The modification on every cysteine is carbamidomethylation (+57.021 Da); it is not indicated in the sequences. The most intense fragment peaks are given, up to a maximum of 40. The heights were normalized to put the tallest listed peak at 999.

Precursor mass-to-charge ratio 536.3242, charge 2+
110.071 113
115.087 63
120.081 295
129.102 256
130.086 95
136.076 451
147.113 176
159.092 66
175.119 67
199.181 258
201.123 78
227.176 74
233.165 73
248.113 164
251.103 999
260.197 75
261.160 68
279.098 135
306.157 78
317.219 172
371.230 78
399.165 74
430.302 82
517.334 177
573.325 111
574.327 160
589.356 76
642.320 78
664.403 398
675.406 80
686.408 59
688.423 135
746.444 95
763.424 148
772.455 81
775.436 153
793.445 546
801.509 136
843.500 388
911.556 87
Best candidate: AAQLVDLLTK 90%
Modified residues: none | Formula: C48H86N12O15 | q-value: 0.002 | Neutral mass: 1070.634 Da | Specificity: one end was not made by the enzyme | Stretches of unproven order: A1-Q3, D6-T9
Peak labels: y1 (147.113) | y5 (589.356) | y6 (688.423) | y7 (801.509) | y1-18 (129.102) | y1-17 (130.086) | y8-18 (911.556) | a2 (115.087)

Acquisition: Protein cleavage by trypsin. Recorded on Orbitrap Exploris 480.